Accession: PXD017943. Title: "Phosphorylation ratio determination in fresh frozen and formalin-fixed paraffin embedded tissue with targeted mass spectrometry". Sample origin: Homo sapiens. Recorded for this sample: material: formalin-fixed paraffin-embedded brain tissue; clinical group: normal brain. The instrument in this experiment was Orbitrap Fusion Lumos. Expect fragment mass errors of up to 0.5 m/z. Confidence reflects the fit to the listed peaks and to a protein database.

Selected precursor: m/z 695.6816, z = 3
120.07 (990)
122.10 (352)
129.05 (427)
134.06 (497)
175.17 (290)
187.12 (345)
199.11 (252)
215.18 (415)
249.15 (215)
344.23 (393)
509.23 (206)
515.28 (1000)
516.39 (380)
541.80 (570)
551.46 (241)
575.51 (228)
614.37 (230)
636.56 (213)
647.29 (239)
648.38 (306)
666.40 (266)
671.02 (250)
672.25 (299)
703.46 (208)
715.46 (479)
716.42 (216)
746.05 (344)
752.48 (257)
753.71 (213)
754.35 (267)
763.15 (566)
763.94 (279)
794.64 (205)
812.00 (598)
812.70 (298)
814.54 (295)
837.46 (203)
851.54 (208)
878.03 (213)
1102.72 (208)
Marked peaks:
| m/z | ion |
|---|---|
| 175.17 | y1 +R |
| 515.28 | y4 +PKD |
| 614.37 | y5 +V |
| 715.46 | y6 +T |
| 814.54 | y7 +V |
| 551.46 | y10^2 +ASE |
| 812.00 | y15^2 |
| 541.80 | y15^3 |
| 575.51 | y16^3 +T |
| 215.18 | b2 +IT |
| 647.29 | b6 |
| 671.02 | y13-H3PO4^2 |
| 187.12 | a2 |
| 344.23 | b3-H2O or y9^3 |
| 636.56 | y12^2 or b12^2 |
| 763.15 | y15-H3PO4^2 or y14^2 |
| 120.07 | imm(F) |
| 516.39 | y4 isotope |
Putative IDs: {"ITFTPSS[Phospho]GIASEVTVPKDR": 0.50, "ITFTPSSGIAS[Phospho]EVTVPKDR": 0.40, "ITFTPS[Phospho]SGIASEVTVPKDR": 0.10}
The doubt is over which residue is modified.
Source protein: Tenascin-R (TNR, Q92752)
Position in protein: 718-736
Taxon: Homo sapiens